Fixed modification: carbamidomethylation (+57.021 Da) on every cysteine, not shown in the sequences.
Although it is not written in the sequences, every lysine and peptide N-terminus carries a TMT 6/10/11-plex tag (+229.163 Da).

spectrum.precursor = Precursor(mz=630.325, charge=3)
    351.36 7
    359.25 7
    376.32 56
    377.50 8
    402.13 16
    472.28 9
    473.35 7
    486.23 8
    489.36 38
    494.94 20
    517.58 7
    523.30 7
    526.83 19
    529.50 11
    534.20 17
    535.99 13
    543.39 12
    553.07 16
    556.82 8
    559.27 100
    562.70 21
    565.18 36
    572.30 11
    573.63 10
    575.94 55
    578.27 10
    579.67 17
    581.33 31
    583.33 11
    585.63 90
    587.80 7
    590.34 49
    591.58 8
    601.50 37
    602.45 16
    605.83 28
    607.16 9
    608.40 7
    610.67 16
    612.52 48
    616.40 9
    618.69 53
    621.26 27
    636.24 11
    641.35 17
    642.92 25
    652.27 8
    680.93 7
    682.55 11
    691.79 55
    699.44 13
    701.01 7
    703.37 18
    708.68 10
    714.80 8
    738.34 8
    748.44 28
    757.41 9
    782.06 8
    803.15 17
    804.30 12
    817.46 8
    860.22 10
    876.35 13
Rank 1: HS[+79.9663]SIS[+79.9663]PSTLTLK
Chance of being right: 65%
Not ruled out: HSS[+79.9663]IS[+79.9663]PSTLTLK, probability 30%
The peaks do not settle the modification site.
Source protein: Cyclin-dependent kinase 13 (Cdk13, Q69ZA1); Location: 436-447; Protein's organism: Mus musculus; Measured neutral mass: 1887.953 Da
Identified fragments, taking the likeliest candidate: y1 at 376.32 | y2 at 489.36 | y3 at 590.34 | y4 at 703.37 | y7^2 at 494.94 | y8^2 at 578.27 | b2 at 534.20 | b3 at 621.26 | b7^2 at 543.39 | b10^2 at 701.01 | b11^2 at 757.41 | y1-NH3 at 359.25 | y2-NH3 at 472.28 | y8-H3PO4^2 at 529.50 | b3-H3PO4 at 523.30 | b5-H3PO4^2 at 402.13 | b9-H3PO4^2 at 601.50 | b10-H3PO4^2 at 652.27 | b10-H2O^2 at 691.79 | b11-H2O^2 at 748.44 | y1 iso1 at 377.50

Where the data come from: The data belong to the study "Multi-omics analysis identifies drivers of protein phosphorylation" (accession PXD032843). This one is from Mus musculus. Digestion: trypsin. For these spectra the fragmentation method was CID. Low-resolution MS/MS; allow 0.5 m/z on fragment masses.